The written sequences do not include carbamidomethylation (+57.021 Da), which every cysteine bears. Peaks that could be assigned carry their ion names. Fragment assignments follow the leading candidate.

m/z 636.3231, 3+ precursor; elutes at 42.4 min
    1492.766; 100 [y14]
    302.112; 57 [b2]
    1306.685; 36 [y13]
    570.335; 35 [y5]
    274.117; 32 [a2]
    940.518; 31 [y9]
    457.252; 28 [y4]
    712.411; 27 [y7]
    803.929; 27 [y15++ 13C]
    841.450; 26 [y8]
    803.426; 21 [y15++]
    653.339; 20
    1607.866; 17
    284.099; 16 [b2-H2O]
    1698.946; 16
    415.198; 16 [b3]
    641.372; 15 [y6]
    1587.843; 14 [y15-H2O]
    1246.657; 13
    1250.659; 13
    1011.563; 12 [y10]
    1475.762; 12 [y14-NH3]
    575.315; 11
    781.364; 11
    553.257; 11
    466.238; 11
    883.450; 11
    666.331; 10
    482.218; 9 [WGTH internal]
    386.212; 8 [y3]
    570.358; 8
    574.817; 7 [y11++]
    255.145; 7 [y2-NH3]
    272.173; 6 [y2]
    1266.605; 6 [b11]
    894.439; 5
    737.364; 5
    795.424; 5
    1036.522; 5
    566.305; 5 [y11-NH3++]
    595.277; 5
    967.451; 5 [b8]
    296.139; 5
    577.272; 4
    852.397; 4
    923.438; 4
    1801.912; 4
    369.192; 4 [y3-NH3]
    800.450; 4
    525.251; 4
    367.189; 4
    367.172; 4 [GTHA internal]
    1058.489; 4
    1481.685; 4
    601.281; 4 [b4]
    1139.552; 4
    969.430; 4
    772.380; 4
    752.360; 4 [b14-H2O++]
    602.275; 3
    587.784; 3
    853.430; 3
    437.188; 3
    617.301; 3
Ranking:
* DWIWGTHAVEAALANPR | 0.99
Theoretical neutral mass: 1905.9486 Da; Error: -0.6 ppm; Cleavages seen: 13 of 16; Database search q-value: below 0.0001; Protein: 23S rRNA Gm2251 methyltransferase (CCNA_01297, A0A0H3C674); Protein's organism: Caulobacter vibrioides; Neutral mass: 1905.947 Da; Residues the ladder does not order: D1-W2, G5-T6, P16-R17

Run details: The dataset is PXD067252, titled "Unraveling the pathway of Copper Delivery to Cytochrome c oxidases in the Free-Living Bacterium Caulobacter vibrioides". The origin of the sample is Caulobacter vibrioides NA1000. Sample details: strain: NA1000; material: whole cells. The protease here was trypsin. Instrument | timsTOF Pro.